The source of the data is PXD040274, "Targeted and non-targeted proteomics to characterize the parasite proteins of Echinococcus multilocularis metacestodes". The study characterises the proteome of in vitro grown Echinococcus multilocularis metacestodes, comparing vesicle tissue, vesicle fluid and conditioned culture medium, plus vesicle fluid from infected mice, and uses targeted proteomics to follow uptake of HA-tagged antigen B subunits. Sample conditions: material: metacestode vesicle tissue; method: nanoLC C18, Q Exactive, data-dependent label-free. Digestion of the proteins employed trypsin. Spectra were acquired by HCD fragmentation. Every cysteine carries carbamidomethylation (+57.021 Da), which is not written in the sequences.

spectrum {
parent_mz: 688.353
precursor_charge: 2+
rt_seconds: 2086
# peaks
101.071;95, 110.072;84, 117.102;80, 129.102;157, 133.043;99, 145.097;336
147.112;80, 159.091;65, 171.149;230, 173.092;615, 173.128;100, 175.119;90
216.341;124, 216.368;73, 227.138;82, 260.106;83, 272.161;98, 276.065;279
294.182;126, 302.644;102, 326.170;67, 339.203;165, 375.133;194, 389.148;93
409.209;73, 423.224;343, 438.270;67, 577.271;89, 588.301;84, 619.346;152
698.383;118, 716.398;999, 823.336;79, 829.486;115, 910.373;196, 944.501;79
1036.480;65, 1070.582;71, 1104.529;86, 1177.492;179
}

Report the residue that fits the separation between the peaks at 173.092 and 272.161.
Gap 99.069: valine (V), residue mass 99.068.

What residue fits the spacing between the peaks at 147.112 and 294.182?
The distance between the peaks is 147.070, which fits the residue mass of phenylalanine (F), 147.068.

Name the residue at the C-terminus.
That is lysine (K).

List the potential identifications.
{"TAVCDIPPIDFK": "99%"}

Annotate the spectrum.
129.10 y1-H2O; 133.04 imm(C(cam)); 145.10 a2; 147.11 y1; 173.09 b2; 260.11 internal VC; 272.16 b3; 276.07 internal CD; 294.18 y2; 326.17 internal DIP; 375.13 internal VCD; 389.15 internal CDI; 409.21 y3; 423.22 internal DIPP; 619.35 y5; 698.38 y6-H2O; 716.40 y6; 829.49 y7; 944.50 y8

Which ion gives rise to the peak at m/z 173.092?
m/z 173.092 = b2; the first 2 residues (TA), charge 1+.

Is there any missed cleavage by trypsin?
No.